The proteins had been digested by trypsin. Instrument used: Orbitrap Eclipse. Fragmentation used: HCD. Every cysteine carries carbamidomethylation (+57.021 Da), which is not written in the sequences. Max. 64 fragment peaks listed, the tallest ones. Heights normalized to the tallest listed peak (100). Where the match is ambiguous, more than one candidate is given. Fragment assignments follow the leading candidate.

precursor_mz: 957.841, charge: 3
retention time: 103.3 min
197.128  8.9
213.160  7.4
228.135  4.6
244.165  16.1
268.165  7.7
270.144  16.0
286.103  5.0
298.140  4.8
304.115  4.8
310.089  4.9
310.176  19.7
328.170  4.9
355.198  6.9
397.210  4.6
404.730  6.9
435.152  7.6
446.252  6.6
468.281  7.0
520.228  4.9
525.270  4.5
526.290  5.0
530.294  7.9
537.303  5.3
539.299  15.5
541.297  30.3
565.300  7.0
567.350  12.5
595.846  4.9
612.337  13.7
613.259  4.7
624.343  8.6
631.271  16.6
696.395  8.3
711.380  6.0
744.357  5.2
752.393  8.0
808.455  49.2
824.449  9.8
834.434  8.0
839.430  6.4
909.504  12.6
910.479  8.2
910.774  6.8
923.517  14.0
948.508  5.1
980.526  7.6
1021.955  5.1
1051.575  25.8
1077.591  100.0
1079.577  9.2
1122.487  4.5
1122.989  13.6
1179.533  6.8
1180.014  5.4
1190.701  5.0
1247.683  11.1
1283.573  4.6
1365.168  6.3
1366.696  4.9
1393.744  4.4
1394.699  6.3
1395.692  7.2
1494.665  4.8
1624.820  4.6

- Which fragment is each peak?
  244.165: y2, 541.297: y5, 612.337: y6, 808.455: y8, 404.730: y8 2+, 909.504: y9, 1077.591: y11, 539.299: y11 2+, 595.846: y12 2+, 1624.820: y16, 213.160: b2, 468.281: b5, 567.350: b6, 696.395: b7, 824.449: b8, 923.517: b9, 1051.575: b10, 1247.683: b12, 355.198: y3-H2O, 446.252: y9-H2O 2+, 530.294: y11-H2O 2+, 197.128: internal-PV, 228.135: internal-QV, 268.165: internal-PAV, 270.144: internal-PAT, 286.103: internal-TSD-H2O, 298.140: internal-PAE, 304.115: internal-TSD, 328.170: internal-PVM, 397.210: internal-PAVE, 435.152: internal-MTSD, 537.303: internal-PATPVA, 565.300: internal-PVAPAE, 631.271: internal-PVMTSD

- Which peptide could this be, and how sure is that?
  VLSPAVEQVQPVMTSDLPATPVAPAEPK
Est. probability: 99%

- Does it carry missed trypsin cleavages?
  Missed cleavages: none.

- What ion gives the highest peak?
  The identity of the m/z 1077.591 peak is y11: the last 11 residues (PATPVAPAEPK), charge 1+.

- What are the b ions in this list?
  b2, b5, b6, b7, b8, b9, b10 and b12.